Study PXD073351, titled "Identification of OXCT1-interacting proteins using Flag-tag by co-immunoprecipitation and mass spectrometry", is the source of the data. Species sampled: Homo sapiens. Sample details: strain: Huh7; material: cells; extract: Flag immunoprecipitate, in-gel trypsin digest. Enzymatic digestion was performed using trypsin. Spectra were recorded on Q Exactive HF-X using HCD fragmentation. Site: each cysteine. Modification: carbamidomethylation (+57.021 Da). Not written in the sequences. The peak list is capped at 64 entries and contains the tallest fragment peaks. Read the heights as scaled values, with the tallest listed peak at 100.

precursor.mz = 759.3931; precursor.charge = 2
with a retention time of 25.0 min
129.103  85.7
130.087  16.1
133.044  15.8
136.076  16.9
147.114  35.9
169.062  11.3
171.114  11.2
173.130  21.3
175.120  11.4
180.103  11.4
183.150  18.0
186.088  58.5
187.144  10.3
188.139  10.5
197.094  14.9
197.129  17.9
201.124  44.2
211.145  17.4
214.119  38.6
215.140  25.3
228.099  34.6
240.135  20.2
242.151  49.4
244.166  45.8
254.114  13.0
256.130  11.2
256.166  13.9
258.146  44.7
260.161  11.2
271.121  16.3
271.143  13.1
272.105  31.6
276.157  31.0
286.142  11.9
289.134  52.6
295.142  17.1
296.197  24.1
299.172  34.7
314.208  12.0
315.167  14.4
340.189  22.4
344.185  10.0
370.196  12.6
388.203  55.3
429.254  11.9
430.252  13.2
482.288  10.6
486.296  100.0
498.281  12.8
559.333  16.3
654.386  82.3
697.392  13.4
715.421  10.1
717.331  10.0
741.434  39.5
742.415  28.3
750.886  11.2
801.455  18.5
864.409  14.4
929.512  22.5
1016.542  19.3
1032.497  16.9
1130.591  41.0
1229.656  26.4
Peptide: CKVNSGAFPAPIEK
Reliability: secure
Mods: only the fixed ones
Precursor mass error: +0.6 ppm
Neutral mass: 1516.772 Da
Residues whose order the peaks leave open: C1-K2, G6-A7, P9-A10, P11-I12
What each peak is: 147.114 is y1, 276.157 is y2, 486.296 is y4, 654.386 is y6, 801.455 is y7, 929.512 is y9, 1016.542 is y10, 1130.591 is y11, 1229.656 is y12, 289.134 is b2, 388.203 is b3, 717.331 is b7, 864.409 is b8, 1032.497 is b10, 129.103 is y1-H2O, 130.087 is y1-NH3, 258.146 is y2-H2O, 271.121 is b2-H2O, 272.105 is b2-NH3, 370.196 is b3-H2O, 133.044 is a1, 750.886 is p-NH3^2, 183.150 is int PI-CO, 211.145 is int PI, 214.119 is int VN, 340.189 is int PIE